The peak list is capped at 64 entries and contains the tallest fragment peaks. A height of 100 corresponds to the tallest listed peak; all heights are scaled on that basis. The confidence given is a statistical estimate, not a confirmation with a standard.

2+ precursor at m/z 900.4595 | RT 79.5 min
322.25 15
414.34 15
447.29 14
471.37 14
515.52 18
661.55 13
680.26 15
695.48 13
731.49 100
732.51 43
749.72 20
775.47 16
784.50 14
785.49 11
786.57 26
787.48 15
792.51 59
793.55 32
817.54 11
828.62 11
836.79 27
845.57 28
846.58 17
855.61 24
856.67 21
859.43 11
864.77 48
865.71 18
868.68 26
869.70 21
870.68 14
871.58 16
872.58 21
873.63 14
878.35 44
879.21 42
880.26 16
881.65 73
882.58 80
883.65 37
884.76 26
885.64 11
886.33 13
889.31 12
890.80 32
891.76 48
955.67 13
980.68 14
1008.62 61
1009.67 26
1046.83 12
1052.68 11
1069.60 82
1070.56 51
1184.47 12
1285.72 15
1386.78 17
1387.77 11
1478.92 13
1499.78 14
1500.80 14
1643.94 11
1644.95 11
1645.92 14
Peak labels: 322.25 y2 +FR | 695.48 y5 +PFE | 792.51 y6 +P | 955.67 y7 +Y | 1069.60 y8 +N | 1184.47 y9 +D | 1285.72 y10 +T | 1386.78 y11 +T | 1499.78 y12 +L | 414.34 b2 +(tmt)-AL | 515.52 b3 +T | 731.49 b5 +TD | 845.57 b6 +N | 1008.62 b7 +Y | 1478.92 b11 | 775.47 y6-NH3 | 817.54 a6 | 891.76 parent-H2O++ | 732.51 b5 isotope | 793.55 y6 isotope | 846.58 b6 isotope | 1009.67 b7 isotope | 1070.56 y8 isotope | 1387.77 y11 isotope | 1500.80 y12 isotope
Top hit: (tmt)-ALTTDNYPPFEFR
Assignment confidence: 0.99
Competing matches: nothing close
Molecular formula: C81[13C]4H123N18[15N]O24; Monoisotopic mass: 1798.9093 Da; Precursor mass error: -2.7 ppm; Explained intensity: 46%; Bond coverage: 9 of 12; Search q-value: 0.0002; Protein's organism: Synechococcus elongatus; Neutral mass: 1798.904 Da; Order not shown by the fragments: P9-E11, F12-R13

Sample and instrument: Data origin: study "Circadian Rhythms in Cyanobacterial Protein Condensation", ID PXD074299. Sample organism: Synechococcus elongatus PCC 7942 = FACHB-805. Sample details: strain: PCC 7942; time: dawn; extract: soluble supernatant fraction. The digestion used trypsin. Tandem mass spectra were obtained on Orbitrap Fusion Lumos by means of CID fragmentation. Fragment m/z values are accurate only to about 0.5.